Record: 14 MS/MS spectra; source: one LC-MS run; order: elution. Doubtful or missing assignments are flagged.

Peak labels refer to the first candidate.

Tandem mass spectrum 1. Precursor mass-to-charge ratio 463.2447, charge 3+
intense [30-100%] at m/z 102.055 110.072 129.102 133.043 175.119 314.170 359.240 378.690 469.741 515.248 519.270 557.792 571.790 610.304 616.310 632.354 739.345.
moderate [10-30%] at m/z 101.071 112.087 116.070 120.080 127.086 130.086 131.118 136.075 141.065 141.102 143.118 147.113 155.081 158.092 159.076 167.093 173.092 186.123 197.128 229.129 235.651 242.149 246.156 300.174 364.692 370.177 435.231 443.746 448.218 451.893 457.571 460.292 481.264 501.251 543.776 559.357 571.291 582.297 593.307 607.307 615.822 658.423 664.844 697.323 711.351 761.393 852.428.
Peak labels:
y1 +R: 175.119
y2 +A: 246.156
y3 +L: 359.240
y4 +C[+57.0215]: 519.270
y5 +L: 632.354
y6 +E: 761.393
b4(2+): 314.170
b5(2+) +E: 378.690
b6(2+) +L: 435.231
b7(2+) +C[+57.0215]: 515.248
b8(2+) +L: 571.790
b9(2+) +A: 607.307
y1-NH3: 158.092
y2-NH3: 229.129
b3-NH3: 481.264
b4-NH3: 610.304
b5-NH3: 739.345
b5-NH3(2+): 370.177
b6-NH3: 852.428
precursor-NH3(3+): 457.571
imm. Q: 101.071
imm. E: 102.055
imm. R-NH3: 112.087
imm. C(cam): 133.043
Top candidate: [+57.0215]-RRQEELC[+57.0215]LAR
Confidence in the match: 60%
Alternative assignments: RRQE[+57.0215]ELC[+57.0215]LAR 5%; none of these 35%

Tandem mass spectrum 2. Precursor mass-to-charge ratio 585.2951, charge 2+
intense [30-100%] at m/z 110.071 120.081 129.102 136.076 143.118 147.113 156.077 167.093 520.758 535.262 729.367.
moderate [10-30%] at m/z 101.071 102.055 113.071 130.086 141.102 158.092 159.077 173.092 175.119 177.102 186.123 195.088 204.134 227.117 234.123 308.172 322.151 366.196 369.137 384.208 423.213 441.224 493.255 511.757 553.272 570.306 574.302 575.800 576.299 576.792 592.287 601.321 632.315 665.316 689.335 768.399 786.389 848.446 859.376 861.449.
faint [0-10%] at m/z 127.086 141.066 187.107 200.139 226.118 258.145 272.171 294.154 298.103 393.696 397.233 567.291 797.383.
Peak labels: no assignments
Top candidate: unidentified

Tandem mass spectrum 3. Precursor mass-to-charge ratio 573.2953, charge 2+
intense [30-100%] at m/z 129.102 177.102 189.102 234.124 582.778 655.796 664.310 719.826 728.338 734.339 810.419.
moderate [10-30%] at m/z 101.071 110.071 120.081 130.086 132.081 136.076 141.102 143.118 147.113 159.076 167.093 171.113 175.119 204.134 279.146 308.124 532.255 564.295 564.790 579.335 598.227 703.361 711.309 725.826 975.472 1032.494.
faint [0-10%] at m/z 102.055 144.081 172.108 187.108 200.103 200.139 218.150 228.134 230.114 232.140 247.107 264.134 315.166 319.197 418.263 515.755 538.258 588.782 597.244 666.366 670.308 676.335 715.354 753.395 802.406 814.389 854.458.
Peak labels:
y1 +K: 147.113
y5: 703.361
y8 +GSQ: 975.472
y9 +G: 1032.494
b2 +LG: 171.113
b3 +G: 228.134
b4 +S: 315.166
y1-H2O: 129.102
y1-NH3: 130.086
y6-NH3: 814.389
a2: 143.118
a3: 200.139
imm. Q: 101.071
imm. E: 102.055
Top candidate: LGGSQEE[+57.0215]QIK
Confidence in the match: 40%
Alternative assignments: LGGSQE[+57.0215]EQIK 35%; none of these 25%

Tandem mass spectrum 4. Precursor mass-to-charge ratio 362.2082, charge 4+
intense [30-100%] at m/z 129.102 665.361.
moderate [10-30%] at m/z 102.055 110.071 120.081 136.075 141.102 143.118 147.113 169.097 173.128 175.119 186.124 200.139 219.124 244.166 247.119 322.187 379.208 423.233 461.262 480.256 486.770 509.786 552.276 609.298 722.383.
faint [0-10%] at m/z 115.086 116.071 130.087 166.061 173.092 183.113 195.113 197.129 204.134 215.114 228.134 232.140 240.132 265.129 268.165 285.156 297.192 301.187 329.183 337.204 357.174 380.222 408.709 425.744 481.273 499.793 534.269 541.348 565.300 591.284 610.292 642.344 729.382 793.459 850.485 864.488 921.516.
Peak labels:
y1 +R: 175.119
y2 +F: 322.187
y3 +T: 423.233
y4 +E[+57.0215]: 609.298
y5 +I: 722.383
y6 +K: 850.485
y6(2+): 425.744
y7 +A: 921.516
y7(2+): 461.262
y8(2+) +P: 509.786
y4-H2O: 591.284
y9-H2O(2+): 565.300
y11-NH3(2+): 665.361
b3-H2O(2+): 141.102
internal PAK: 297.192
internal KAE: 329.183
imm. E: 102.055
imm. F: 120.081
Top candidate: VKAEPAKIE[+57.0215]TFR
Confidence in the match: 45%
Alternative assignments: VKAEPAK[+57.0215]IETFR 20%; none of these 35%

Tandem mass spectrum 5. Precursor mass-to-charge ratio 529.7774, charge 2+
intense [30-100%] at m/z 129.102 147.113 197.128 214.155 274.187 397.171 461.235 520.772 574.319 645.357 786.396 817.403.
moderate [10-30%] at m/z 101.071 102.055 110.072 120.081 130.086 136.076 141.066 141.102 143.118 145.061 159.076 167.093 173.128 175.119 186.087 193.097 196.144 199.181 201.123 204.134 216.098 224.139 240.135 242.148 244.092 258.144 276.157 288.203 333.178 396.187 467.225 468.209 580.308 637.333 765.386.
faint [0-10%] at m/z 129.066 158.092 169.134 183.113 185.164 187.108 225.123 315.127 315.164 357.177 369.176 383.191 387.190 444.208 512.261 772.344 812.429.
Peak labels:
y1 +K: 147.113
y2 +E: 276.157
y4 +GQ: 461.235
y5 +L: 574.319
y6 +A: 645.357
y7 +D[+57.0215]: 817.403
b2 +QL: 242.148
y1-H2O: 129.102
y1-NH3: 130.086
y2-H2O: 258.144
y3-NH3: 387.190
y4-NH3: 444.208
b2-H2O: 224.139
b2-NH3: 225.123
b3-H2O: 396.187
b3-NH3: 397.171
b4-H2O: 467.225
b4-NH3: 468.209
b5-H2O: 580.308
b6-H2O: 637.333
b7-H2O: 765.386
a1: 101.071
a2: 214.155
precursor-H2O(2+): 520.772
internal GQ-CO: 158.092
internal GQ: 186.087
internal D[+57.0215]A-CO: 216.098
internal D[+57.0215]A: 244.092
internal GQE: 315.127
internal LD[+57.0215]A: 357.177
imm. E: 102.055
Top candidate: QLD[+57.0215]ALGQEK
Confidence in the match: 75%
Alternative assignments: none of these 25%

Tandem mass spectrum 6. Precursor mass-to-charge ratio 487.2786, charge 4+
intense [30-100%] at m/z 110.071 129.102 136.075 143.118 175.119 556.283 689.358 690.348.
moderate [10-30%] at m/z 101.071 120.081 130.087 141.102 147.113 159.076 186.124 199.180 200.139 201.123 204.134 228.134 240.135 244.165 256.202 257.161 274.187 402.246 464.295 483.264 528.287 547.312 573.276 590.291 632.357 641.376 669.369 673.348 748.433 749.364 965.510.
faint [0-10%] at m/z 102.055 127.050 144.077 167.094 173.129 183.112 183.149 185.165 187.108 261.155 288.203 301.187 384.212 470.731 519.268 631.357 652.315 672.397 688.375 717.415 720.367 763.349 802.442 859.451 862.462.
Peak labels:
y1 +R: 175.119
y2 +I: 288.203
y6(2+): 384.212
y8 +PT: 965.510
y8(2+): 483.264
y9(2+) +K: 547.312
b5: 556.283
b6 +L: 669.369
a5: 528.287
a6: 641.376
imm. H: 110.071
Top candidate: LRDNGLLAKPTH[+57.0215]GDIIR
Confidence in the match: 25%
Alternative assignments: LRDNGLLAKPTHGD[+57.0215]IIR 15%; none of these 60%

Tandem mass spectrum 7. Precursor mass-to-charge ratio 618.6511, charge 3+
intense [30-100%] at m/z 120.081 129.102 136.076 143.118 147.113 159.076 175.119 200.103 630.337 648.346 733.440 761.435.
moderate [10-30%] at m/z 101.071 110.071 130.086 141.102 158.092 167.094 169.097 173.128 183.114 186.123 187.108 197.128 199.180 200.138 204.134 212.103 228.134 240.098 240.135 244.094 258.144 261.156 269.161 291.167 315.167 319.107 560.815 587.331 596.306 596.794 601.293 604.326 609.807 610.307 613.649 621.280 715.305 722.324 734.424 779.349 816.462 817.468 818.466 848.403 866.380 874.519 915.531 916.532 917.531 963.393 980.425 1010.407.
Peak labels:
y1 +K: 147.113
y3 +GS: 291.167
y6 +NTD: 621.280
y7 +T: 722.324
y8 +G: 779.349
y9 +S: 866.380
y10 +N: 980.425
b5: 648.346
b6 +I: 761.435
b7 +L: 874.519
y1-H2O: 129.102
y1-NH3: 130.086
y10-NH3: 963.393
b5-H2O: 630.337
internal LNS: 315.167
imm. Y: 136.076
Top candidate: [+57.0215]-RVYATILNSGTNTDGSK
Confidence in the match: 65%
Alternative assignments: none of these 35%

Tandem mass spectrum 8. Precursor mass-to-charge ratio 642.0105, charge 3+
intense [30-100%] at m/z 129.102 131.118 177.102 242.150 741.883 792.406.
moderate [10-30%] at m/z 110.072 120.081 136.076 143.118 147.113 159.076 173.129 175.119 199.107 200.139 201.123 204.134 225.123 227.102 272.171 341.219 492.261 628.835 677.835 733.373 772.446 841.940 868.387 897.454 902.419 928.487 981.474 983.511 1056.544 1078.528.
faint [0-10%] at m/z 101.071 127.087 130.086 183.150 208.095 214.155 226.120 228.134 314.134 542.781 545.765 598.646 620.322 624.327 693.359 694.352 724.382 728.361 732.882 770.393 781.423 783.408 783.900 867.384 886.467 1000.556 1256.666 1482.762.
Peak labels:
y1 +K: 147.113
y5: 781.423
y6 +F: 928.487
y7 +Q: 1056.544
y9 +SL: 1256.666
y9(2+): 628.835
y10(2+) +E: 693.359
y11 +P: 1482.762
y11(2+): 741.883
y12(2+) +T: 792.406
y13(2+) +V: 841.940
b2 +IQ: 242.150
b3 +V: 341.219
y1-H2O: 129.102
y1-NH3: 130.086
y9-NH3(2+): 620.322
y11-H2O(2+): 732.882
y11-NH3(2+): 733.373
y12-H2O(2+): 783.408
y12-NH3(2+): 783.900
y14-NH3(2+): 897.454
b2-NH3: 225.123
a2: 214.155
internal VT-CO: 173.129
internal TP: 199.107
internal QV-CO: 200.139
internal VT: 201.123
internal PE: 227.102
internal QV: 228.134
internal PES: 314.134
imm. Q: 101.071
imm. H: 110.072
imm. F: 120.081
Top candidate: IQVTPESLQFH[+57.0215]FHRK
Confidence in the match: 35%
Alternative assignments: IQVTPESLQFHFH[+57.0215]RK 35%; none of these 30%

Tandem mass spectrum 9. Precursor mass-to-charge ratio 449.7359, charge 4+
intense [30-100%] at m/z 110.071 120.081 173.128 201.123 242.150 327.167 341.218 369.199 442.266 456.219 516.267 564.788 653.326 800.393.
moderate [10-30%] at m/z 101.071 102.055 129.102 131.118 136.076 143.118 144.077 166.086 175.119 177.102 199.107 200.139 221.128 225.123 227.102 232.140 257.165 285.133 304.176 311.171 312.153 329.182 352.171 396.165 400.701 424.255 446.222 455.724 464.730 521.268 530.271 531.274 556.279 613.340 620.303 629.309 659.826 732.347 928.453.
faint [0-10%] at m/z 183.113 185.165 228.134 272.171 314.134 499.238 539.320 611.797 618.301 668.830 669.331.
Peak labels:
y1 +R: 175.119
y2 +H[+57.0215]: 369.199
y3 +F: 516.267
y4 +H: 653.326
y4(2+): 327.167
y5 +F: 800.393
y5(2+): 400.701
y6 +Q: 928.453
y6(2+): 464.730
y7(2+) +L: 521.268
y8(2+) +S: 564.788
y9(2+) +E: 629.309
b2 +IQ: 242.150
b3 +V: 341.218
b4 +T: 442.266
b5 +P: 539.320
y2-NH3: 352.171
y3-NH3: 499.238
y6-NH3(2+): 456.219
y8-NH3(2+): 556.279
y9-H2O(2+): 620.303
y10-H2O(2+): 668.830
b2-NH3: 225.123
b4-H2O: 424.255
internal VT-CO: 173.128
internal VT-H2O: 183.113
internal TP: 199.107
internal QV-CO: 200.139
internal VT: 201.123
internal PE: 227.102
internal QV: 228.134
internal FH: 285.133
internal QVT-H2O: 311.171
internal PES: 314.134
internal QVT: 329.182
imm. Q: 101.071
imm. E: 102.055
imm. H: 110.071
imm. F: 120.081
y10-H2O(2+) M+1: 669.331
Top candidate: IQVTPESLQFHFH[+57.0215]R
Confidence in the match: 75%
Alternative assignments: none of these 25%

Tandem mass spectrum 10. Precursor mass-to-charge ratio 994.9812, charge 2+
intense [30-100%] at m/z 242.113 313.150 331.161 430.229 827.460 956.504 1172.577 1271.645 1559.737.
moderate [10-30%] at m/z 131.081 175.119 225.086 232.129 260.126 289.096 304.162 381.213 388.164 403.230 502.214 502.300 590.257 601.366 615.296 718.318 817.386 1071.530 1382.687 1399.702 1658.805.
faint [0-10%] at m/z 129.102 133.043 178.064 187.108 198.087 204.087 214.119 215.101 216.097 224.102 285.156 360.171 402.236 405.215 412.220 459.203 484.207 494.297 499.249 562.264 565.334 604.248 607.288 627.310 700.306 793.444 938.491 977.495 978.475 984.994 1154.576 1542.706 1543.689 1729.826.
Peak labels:
y1 +R: 175.119
y2 +E: 304.162
y3 +V: 403.230
y4 +V: 502.300
y5 +V: 601.366
y7 +PE: 827.460
y8 +E: 956.504
y9 +D: 1071.530
y10 +T: 1172.577
y11 +V: 1271.645
y12 +Q: 1399.702
y13 +C[+57.0215]: 1559.737
y14 +V: 1658.805
y15 +A: 1729.826
b2 +[+57.0215]-TT: 260.126
b3 +A: 331.161
b4 +V: 430.229
b5 +C[+57.0215]: 590.257
b6 +Q: 718.318
b7 +V: 817.386
y8-H2O: 938.491
y10-H2O: 1154.576
y12-NH3: 1382.687
y13-NH3: 1542.706
b2-H2O: 242.113
b3-H2O: 313.150
b4-H2O: 412.220
b6-H2O: 700.306
a1: 131.081
a2: 232.129
a4: 402.236
a5: 562.264
internal C[+57.0215]Q: 289.096
internal VC[+57.0215]Q: 388.164
internal AVC[+57.0215]Q: 459.203
imm. C(cam): 133.043
Top candidate: [+57.0215]-TTAVC[+57.0215]QVTDEPEVVVER
Confidence in the match: 70%
Alternative assignments: none of these 30%

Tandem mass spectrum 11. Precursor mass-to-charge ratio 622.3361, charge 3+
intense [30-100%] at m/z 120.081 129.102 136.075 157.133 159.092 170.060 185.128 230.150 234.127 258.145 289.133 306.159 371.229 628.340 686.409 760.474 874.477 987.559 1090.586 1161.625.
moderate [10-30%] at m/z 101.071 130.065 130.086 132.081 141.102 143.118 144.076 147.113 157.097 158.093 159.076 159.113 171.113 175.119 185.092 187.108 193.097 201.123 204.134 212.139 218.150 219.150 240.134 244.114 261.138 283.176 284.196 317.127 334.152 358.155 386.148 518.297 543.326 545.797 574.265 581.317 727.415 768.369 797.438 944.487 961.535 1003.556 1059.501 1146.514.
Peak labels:
y1 +K: 147.113
y2 +A: 218.150
y6: 760.474
y8 +NE: 1003.556
y9 +S: 1090.586
y9(2+): 545.797
y10 +A: 1161.625
y10(2+): 581.317
b2 +WF: 334.152
y1-H2O: 129.102
y1-NH3: 130.086
y2-NH3: 201.123
a2: 306.159
internal SVA-H2O: 240.134
internal SVA: 258.145
internal VAL: 284.196
internal SVAL: 371.229
internal PK[+57.0215]FI: 543.326
imm. F: 120.081
imm. W: 159.092
Top candidate: WFSVALASNEPK[+57.0215]FIAK
Confidence in the match: 35%
Alternative assignments: none of these 65%

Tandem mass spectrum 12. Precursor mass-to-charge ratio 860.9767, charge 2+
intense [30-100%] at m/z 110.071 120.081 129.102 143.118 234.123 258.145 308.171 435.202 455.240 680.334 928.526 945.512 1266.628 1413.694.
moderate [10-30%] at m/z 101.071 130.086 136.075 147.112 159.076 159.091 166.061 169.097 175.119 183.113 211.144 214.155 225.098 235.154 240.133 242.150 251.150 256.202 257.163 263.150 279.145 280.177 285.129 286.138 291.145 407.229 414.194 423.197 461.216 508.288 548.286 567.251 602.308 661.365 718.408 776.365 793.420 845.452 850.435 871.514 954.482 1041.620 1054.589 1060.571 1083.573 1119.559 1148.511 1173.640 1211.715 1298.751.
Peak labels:
y1 +K: 147.112
y3 +C[+57.0215]Q: 435.202
y4 +I: 548.286
y5 +L: 661.365
y7 +PL: 871.514
y8 +G: 928.526
y9 +I: 1041.620
y11 +GL: 1211.715
y12 +S: 1298.751
y13(2+) +H: 718.408
b2 +D[+57.0215]I: 286.138
b3 +H: 423.197
b5 +SG: 567.251
b6 +L: 680.334
b7 +I: 793.420
b8 +G: 850.435
b10 +PL: 1060.571
y1-H2O: 129.102
y1-NH3: 130.086
a2: 258.145
imm. Q: 101.071
imm. H: 110.071
Top candidate: D[+57.0215]IHSGLIGPLLIC[+57.0215]QK
Confidence in the match: 65%
Alternative assignments: [+57.0215]-DIHSGLIGPLLIC[+57.0215]QK 5%; none of these 30%

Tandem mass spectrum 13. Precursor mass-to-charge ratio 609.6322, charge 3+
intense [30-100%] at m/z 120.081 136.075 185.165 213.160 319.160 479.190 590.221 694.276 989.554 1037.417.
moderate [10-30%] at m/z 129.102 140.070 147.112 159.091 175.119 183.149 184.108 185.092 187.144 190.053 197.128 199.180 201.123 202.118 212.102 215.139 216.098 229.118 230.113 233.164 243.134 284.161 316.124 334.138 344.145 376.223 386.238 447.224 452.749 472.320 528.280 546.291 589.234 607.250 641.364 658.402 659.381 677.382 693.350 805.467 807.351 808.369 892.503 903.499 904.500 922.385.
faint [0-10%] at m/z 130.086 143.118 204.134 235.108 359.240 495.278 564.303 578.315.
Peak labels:
y1 +K: 147.112
y2 +D[+57.0215]: 319.160
y3 +C[+57.0215]: 479.190
y4 +Q: 607.250
y5 +S: 694.276
y7 +DL: 922.385
y8 +D: 1037.417
b2 +LV: 213.160
b3 +Y: 376.223
b5 +ST: 564.303
b6 +L: 677.382
y1-H2O: 129.102
y1-NH3: 130.086
y4-H2O: 589.234
y4-NH3: 590.221
b5-H2O: 546.291
b6-H2O: 659.381
a2: 185.165
internal TL-CO: 187.144
internal TL-H2O: 197.128
internal LS: 201.123
internal TL: 215.139
internal SQ: 216.098
internal ID: 229.118
internal IDD: 344.145
imm. Y: 136.075
Top candidate: LVYSTLIDDLSQC[+57.0215]D[+57.0215]K
Confidence in the match: 75%
Alternative assignments: none of these 25%

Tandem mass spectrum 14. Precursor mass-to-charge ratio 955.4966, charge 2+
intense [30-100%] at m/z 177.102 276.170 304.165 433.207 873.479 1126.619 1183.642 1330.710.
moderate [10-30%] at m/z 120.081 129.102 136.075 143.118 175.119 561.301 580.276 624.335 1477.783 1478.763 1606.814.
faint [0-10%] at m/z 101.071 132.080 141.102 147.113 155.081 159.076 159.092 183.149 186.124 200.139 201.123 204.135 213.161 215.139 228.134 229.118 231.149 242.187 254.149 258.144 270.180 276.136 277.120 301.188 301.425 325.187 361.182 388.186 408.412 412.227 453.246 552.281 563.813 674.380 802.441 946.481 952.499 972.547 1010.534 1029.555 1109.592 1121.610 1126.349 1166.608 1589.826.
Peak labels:
y1 +R: 175.119
y3 +AD: 361.182
y5 +SI: 561.301
y6 +L: 674.380
y7 +Q: 802.441
y8 +A: 873.479
y9 +V: 972.547
y11 +PG: 1126.619
y11(2+): 563.813
y12 +G: 1183.642
y13 +F: 1330.710
y14 +F: 1477.783
y15 +E: 1606.814
b2 +[+57.0215]-FV: 304.165
b3 +E: 433.207
b4 +F: 580.276
y11-NH3: 1109.592
y12-NH3: 1166.608
a1: 177.102
a2: 276.170
a4: 552.281
precursor-H2O(2+): 946.481
internal GP: 155.081
internal LS: 201.123
internal GVA: 228.134
internal VE: 229.118
internal PGV: 254.149
internal EF: 277.120
internal PGVA: 325.187
internal PGVAQ: 453.246
imm. Q: 101.071
imm. F: 120.081
Top candidate: [+57.0215]-FVEFFGPGVAQLSIADR
Confidence in the match: 70%
Alternative assignments: none of these 30%

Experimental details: Species of origin: Equus caballus. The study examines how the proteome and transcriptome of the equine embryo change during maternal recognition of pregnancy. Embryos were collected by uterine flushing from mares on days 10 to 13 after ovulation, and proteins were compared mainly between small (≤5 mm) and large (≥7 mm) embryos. Conditions of this sample: material: embryo (conceptus). The digest was prepared with trypsin. Data were collected with HCD fragmentation on Q Exactive HF.